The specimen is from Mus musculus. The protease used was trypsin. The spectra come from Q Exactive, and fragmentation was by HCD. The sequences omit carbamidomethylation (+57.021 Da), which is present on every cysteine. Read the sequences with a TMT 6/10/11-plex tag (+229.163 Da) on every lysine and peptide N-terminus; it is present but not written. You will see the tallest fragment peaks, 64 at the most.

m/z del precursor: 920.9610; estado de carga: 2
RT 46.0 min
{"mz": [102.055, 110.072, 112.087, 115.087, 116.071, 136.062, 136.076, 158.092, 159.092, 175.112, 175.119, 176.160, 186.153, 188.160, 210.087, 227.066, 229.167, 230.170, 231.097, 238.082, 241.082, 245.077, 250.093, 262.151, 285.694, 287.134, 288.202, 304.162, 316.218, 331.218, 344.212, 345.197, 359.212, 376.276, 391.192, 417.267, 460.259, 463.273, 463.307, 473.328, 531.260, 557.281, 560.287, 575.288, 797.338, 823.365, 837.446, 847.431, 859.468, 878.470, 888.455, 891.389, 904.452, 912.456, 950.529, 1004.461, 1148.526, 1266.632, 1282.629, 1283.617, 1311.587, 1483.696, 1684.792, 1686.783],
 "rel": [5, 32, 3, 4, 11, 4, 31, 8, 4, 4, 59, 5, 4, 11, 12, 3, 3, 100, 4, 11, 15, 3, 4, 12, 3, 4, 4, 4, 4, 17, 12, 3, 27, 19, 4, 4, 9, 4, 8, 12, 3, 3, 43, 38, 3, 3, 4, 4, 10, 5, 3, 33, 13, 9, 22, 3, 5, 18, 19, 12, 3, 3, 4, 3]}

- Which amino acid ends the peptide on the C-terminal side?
  It is arginine (R).

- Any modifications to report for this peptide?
  No modification to report.

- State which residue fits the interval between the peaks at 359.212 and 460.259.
  That is a gap of 101.047, so it matches threonine (T) (residue mass 101.048).

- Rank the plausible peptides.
  ETDGGSDISGYIIER (99%)

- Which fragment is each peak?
  102.055: imm(E)
112.087: imm(R-NH3)
136.076: imm(Y)
158.092: y_1-NH3+
175.119: y_1+
230.170: tag ion
287.134: y_2-NH3+
304.162: y_2+
331.218: a_1+
359.212: b_1+
460.259: b_2+
557.281: b_3-H2O+
575.288: b_3+
837.446: y_7+
891.389: b_7+
950.529: y_8+
1148.526: b_10+
1266.632: y_12+
1311.587: b_11+

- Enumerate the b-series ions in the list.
  b1, b2, b3, b7, b10 and b11.

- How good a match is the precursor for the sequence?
  With a calculated m/z of 920.9599, the error comes to +1.2 ppm.

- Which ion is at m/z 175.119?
  The ion at m/z 175.119 is y_1+, corresponding to the last residue (R), charge 1+.

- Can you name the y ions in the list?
  y1, y2, y7, y8 and y12.